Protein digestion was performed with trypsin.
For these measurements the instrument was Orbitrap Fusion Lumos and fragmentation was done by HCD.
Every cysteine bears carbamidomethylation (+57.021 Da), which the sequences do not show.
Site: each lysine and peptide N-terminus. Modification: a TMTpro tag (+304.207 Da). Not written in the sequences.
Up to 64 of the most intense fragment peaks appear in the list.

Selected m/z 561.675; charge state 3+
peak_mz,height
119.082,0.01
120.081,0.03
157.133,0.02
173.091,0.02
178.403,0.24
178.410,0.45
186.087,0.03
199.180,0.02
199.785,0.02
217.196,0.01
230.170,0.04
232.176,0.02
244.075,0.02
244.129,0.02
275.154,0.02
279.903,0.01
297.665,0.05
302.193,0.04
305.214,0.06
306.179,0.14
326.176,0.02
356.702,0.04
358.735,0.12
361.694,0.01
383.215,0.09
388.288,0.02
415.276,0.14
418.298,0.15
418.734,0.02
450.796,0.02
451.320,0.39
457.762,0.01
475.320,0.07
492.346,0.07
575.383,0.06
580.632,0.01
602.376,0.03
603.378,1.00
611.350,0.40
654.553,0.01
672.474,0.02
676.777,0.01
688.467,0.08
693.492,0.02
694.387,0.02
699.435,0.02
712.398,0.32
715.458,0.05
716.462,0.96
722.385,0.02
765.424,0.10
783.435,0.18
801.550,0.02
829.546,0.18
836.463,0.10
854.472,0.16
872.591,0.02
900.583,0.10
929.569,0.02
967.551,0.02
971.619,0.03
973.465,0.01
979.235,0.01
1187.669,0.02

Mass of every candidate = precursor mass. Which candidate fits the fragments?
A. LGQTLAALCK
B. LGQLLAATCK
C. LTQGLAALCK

B. Count the b and y ions that match: 6 for A, 15 for B and 4 for C.

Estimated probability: 99%
Marked peaks: 173.09 int. AT | 186.09 int. GQ | 244.13 int. AAT | 297.67 y(2)-NH3++ | 305.21 tag ion | 306.18 y(2)++ | 356.70 y(3)++ | 383.22 y(4)-H2O++ | 418.30 b(1)+ | 418.73 y(5)-H2O++ | 451.32 y(1)+ | 475.32 b(2)+ | 575.38 a(3)+ | 603.38 b(3)+ | 611.35 y(2)+ | 688.47 a(4)+ | 694.39 y(3)-H2O+ | 699.44 b(4)-NH3+ | 712.40 y(3)+ | 716.46 b(4)+ | 765.42 y(4)-H2O+ | 783.44 y(4)+ | 801.55 a(5)+ | 829.55 b(5)+ | 836.46 y(5)-H2O+ | 854.47 y(5)+ | 872.59 a(6)+ | 900.58 b(6)+ | 967.55 y(6)+ | 971.62 b(7)+